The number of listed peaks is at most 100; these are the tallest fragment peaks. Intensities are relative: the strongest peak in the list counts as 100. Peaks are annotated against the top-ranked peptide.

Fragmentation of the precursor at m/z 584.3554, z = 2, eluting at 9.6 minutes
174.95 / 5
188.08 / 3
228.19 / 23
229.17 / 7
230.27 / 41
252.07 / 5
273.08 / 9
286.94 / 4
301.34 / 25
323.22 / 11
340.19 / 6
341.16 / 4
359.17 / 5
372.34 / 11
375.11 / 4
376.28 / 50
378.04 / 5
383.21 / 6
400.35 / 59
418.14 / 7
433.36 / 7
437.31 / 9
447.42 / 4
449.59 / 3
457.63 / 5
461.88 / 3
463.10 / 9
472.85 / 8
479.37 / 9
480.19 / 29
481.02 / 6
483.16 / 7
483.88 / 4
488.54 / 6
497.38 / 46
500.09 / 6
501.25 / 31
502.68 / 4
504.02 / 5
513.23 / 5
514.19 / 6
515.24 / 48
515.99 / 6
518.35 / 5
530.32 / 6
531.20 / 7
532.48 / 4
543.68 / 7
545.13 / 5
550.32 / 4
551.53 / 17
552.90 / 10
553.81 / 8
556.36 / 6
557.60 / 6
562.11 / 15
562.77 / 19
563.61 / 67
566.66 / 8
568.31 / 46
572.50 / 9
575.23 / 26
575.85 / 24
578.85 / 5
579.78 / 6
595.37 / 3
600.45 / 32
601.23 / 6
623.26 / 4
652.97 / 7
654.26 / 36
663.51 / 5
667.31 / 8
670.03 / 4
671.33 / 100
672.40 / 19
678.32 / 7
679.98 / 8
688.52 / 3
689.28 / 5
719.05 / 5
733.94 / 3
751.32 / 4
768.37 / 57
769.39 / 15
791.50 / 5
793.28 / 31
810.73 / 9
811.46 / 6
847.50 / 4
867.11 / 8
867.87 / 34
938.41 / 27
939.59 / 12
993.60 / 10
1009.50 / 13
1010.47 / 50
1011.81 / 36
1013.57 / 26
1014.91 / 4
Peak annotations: [(301.34, "b1"), (372.34, "b2"), (400.35, "y4"), (501.25, "y5"), (568.31, "b4"), (600.45, "y6"), (768.37, "b6"), (769.39, "b6 isotope"), (867.87, "y9"), (993.60, "b9")]
Best hit: [TMT6plex]-AAPVVTAPGR
Certainty: 0.80
Could also be: [TMT6plex]-AAPVVTPAGR - 0.10

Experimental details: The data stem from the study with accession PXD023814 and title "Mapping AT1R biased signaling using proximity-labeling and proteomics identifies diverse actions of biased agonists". The sample was obtained from Homo sapiens. Proteolysis: trypsin. Method used for fragmentation: CID. Low-resolution MS/MS; allow 0.5 m/z on fragment masses.